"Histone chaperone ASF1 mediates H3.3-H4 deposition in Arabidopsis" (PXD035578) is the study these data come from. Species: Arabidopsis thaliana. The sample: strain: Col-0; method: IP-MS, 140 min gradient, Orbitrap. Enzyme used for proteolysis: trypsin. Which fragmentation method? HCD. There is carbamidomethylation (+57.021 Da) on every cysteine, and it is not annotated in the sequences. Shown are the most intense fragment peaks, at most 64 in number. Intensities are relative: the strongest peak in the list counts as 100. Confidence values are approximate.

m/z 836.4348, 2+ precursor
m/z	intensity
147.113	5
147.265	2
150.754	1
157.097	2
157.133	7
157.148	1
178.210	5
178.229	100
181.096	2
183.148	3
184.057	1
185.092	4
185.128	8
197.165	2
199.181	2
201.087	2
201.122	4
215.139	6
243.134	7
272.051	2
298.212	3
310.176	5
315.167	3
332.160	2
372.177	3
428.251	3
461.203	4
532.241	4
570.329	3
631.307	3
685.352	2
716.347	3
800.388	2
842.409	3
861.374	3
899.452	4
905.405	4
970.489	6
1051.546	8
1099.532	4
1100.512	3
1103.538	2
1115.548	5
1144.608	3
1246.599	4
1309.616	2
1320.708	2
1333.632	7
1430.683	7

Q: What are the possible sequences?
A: KIPSFEAVDDFLYK - near certain

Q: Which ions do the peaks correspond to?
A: 147.11 y1; 310.18 y2; 570.33 y4; 685.35 y5; 800.39 y6; 899.45 y7; 970.49 y8; 1099.53 y9; 1246.60 y10; 1333.63 y11; 1430.68 y12